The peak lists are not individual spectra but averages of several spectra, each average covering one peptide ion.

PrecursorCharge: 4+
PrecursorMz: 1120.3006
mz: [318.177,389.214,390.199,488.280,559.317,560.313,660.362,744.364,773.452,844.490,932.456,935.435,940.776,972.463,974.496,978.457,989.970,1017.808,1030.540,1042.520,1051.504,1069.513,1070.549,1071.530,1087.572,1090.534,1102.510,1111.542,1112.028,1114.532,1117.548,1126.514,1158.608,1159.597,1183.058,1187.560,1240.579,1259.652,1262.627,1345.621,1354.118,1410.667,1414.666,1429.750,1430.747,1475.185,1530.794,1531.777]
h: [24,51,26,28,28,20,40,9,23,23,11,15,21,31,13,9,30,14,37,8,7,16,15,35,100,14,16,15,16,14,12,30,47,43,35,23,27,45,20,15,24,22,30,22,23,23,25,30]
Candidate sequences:
- LGGDDGKTEVVDIDGKTYDSADLNGGNLQTGLTAGGEALTAVANGK [firm, 99%]
Elemental formula: C187H305N53O74; Backbone bonds with an ion: 23 of 45; Residues the ladder does not order: L1-T8, E9-V10, D12-D14, G15-Y18, S20-D22, N24-N27, G31-L32, G36-E37, N44-K46
Explained peaks: 1087.572: y12, 389.214: y4, 1158.608: y13, 1259.652: y14, 1159.597: y13 isotope, 660.362: y7, 1030.540: y11, 1071.530: b11, 1183.058: b23^2+, 972.463: b10, 1414.666: b14, 989.970: b19^2+, 1126.514: b22^2+, 1531.777: y17 isotope, 488.280: y5, 559.317: y6, 1530.794: y17, 318.177: y3, 1354.118: b27^2+, 1430.747: y16 isotope, 844.490: y9, 773.452: y8, 1410.667: b28^2+, 1429.750: y16, 940.776: b28^3+, 560.313: y6 isotope, 1345.621: b27-NH3^2+, 1070.549: y12-NH3, 932.456: b18^2+, 744.364: b8

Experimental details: The sample comes from Escherichia coli. Fragmented by HCD.